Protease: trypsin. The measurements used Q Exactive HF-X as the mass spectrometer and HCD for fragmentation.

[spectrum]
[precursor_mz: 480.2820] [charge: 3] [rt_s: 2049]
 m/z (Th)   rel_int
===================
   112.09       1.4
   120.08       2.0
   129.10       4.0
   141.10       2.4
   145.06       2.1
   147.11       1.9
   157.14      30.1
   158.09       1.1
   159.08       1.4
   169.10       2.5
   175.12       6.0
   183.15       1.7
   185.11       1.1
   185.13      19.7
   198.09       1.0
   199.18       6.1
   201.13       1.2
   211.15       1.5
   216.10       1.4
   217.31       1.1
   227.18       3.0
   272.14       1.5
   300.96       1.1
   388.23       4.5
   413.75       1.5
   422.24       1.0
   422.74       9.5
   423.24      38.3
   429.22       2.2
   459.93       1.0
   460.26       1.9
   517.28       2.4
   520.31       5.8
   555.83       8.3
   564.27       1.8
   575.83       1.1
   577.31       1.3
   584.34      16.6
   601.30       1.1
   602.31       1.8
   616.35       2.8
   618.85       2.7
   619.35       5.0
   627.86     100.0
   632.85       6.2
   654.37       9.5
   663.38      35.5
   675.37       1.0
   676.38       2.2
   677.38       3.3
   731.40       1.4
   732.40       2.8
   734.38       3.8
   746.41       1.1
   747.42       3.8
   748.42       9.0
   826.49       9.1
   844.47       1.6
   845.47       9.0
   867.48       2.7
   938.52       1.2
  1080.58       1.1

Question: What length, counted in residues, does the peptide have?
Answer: A total of 14 residues.

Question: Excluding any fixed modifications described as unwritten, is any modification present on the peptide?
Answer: Negative.

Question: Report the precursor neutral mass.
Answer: From (m/z − 1.00728) × 3 we get 1437.824 Da.

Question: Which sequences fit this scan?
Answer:
#1 LASGAGRPIVEVNR (almost certain, 99%)

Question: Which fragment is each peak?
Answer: 175.12 is y1, 388.23 is y3, 517.28 is y4, 616.35 is y5, 826.49 is y7, 413.75 is y7++, 520.31 is y9++, 555.83 is y10++, 584.34 is y11++, 627.86 is y12++, 663.38 is y13++, 185.13 is b2, 575.83 is b12++, 158.09 is y1-NH3, 272.14 is y2-NH3, 618.85 is y12-H2O++, 619.35 is y12-NH3++, 654.37 is y13-H2O++, 157.14 is a2, 145.06 is int SG, 159.08 is int AS, 183.15 is int PI-CO, 198.09 is int ASG-H2O, 211.15 is int PI, 216.10 is int ASG, 112.09 is immonium R-NH3